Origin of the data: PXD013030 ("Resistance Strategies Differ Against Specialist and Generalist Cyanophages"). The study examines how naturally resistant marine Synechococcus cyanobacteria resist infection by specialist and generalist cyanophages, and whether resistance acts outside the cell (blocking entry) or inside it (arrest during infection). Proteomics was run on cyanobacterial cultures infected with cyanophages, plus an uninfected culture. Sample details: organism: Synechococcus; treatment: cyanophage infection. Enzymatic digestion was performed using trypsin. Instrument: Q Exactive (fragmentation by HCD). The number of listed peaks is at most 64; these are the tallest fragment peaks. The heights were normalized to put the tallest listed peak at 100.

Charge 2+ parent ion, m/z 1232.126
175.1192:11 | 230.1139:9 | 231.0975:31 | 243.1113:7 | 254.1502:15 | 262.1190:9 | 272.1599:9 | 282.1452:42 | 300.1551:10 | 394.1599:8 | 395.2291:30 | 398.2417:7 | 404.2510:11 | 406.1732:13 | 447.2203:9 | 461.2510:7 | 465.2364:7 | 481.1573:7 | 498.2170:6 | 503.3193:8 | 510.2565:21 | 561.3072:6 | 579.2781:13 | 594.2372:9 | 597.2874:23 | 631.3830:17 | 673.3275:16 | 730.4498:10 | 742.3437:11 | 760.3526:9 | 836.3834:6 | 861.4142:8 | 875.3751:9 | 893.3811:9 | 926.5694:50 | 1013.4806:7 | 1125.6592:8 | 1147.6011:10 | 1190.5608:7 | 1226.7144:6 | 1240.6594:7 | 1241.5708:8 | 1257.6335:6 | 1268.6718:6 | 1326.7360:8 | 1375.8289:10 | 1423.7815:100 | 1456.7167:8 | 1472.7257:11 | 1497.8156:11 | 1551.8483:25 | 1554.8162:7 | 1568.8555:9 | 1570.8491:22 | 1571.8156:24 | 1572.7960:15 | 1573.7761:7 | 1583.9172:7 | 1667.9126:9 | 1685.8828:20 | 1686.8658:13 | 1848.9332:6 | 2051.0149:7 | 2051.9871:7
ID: E(+57.02)LLDSYDFPGDDIPVVQVSGLK
Match probability: 0.50
Runners-up: (+57.02)-ELLDSYDFPGDDIPVVQVSGLK, 0.10; anything else, 0.40
These differ only in where the modification sits.
Measured neutral mass: 2462.237 Da
Identified fragments (best match): {"1423.7815": "y14", "926.5694": "y9", "282.1452": "b2-H2O", "395.2291": "b3-H2O", "597.2874": "b5-H2O", "1570.8491": "y15", "510.2565": "b4-H2O", "1685.8828": "y16", "631.3830": "y6", "404.2510": "y4", "730.4498": "y7", "300.1551": "b2", "893.3811": "b7", "272.1599": "a2", "760.3526": "b6-H2O", "875.3751": "b7-H2O", "503.3193": "y5", "1326.7360": "y13", "481.1573": "DSYD internal", "2051.0149": "y19", "1848.9332": "y17", "498.2170": "PGDDI internal"}